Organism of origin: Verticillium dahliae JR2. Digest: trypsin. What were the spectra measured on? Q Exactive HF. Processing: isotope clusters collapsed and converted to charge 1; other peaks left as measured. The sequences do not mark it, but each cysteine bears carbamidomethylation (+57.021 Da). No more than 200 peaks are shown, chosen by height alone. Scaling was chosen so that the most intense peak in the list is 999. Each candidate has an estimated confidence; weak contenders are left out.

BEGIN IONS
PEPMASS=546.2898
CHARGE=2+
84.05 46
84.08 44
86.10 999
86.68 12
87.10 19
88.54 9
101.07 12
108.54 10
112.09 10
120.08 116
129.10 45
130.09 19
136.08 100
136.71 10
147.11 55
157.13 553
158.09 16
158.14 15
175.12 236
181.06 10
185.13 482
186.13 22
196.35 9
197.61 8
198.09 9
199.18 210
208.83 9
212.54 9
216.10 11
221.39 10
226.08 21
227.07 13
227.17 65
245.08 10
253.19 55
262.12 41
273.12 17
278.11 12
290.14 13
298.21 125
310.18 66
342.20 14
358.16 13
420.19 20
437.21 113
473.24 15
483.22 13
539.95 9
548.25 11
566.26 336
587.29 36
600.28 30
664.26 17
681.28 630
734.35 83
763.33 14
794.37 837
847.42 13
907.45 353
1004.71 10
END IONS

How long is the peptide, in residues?
Residues: 9.

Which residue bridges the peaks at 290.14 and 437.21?
A gap of 147.07 fits phenylalanine (F), residue mass 147.07.

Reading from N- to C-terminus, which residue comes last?
That is arginine (R).

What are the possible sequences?
ALILDEFDR (prob. 0.99)

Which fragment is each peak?
Imm-E-H2O (84.05), Imm-L/I (86.10), Imm-L/I 13C (87.10), Imm-R-NH3 (112.09), Imm-F (120.08), a2 (157.13), y1-NH3 (158.09), a2 13C (158.14), y1 (175.12), b2 (185.13), b2 13C (186.13), internal LI-CO (199.18), internal DE-H2O (227.07), internal LI (227.17), internal DE (245.08), y2-NH3 (273.12), y2 (290.14), b3 (298.21), internal ILD (342.20), internal LDE (358.16), y3-NH3 (420.19), y3 (437.21), y4-H2O (548.25), y4 (566.26), y5-NH3 (664.26), y5 (681.28), y6 (794.37), y7 (907.45)

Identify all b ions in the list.
b2 and b3.

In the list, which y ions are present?
y1, y2, y3, y4, y5, y6 and y7.

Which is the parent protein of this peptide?
Branched-chain-amino-acid aminotransferase (BJF96_g6365, A0A444RRT8), residues 174 to 182.

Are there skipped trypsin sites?
Missed sites: 0.